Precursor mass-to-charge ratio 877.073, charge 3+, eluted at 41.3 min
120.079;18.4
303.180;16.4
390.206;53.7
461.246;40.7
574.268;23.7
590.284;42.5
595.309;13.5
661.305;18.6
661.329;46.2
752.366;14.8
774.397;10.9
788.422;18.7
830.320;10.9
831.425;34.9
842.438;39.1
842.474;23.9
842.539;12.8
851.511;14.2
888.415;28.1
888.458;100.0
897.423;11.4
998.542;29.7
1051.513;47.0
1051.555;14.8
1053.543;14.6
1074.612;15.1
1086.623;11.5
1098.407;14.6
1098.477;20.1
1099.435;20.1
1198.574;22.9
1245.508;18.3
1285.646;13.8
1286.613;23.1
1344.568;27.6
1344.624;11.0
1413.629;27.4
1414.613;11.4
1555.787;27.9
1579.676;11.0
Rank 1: TPAPAEGQC(+57.02)ADFVSFYGGLAEASQR (99%)
Modified residues: carbamidomethylation on C9
Chemical formula: C114H169N31O39S
Explained intensity: 55%
Bonds covered: 13 of 24
Source protein: Malonyl-CoA decarboxylase, mitochondrial (Mlycd, Q99J39)
Residues: 59-83
Order not shown by the fragments: T1-Q8, C9-F12, Q24-R25
Fragment assignments: 303.18 y2 | 390.21 y3 | 461.25 y4 | 590.28 y5 | 661.33 y6 | 774.40 y7 | 831.43 y8 | 888.46 y9 | 1051.51 y10 | 1198.57 y11 | 752.37 b8 | 1245.51 b12 | 1344.57 b13 | 1413.63 b14-H2O | 1414.61 b14-NH3 | 120.08 F immonium

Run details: The analysed material came from Mus musculus. Cardiac mitochondrial fractions; SDS-PAGE lanes cut into 7 sections, in-gel trypsin digestion; nano-LC (ChromeXP C18 chip, trap and elute, 40 min gradient) coupled to TripleTOF 5600+ via nano-ESI, duplicate injections. Recorded for this sample: run type: fraction series; material: cardiac mitochondria; extract: SDS-PAGE in-gel tryptic digest. Enzymatic digestion was performed using trypsin. Instrument for these spectra: TripleTOF 5600.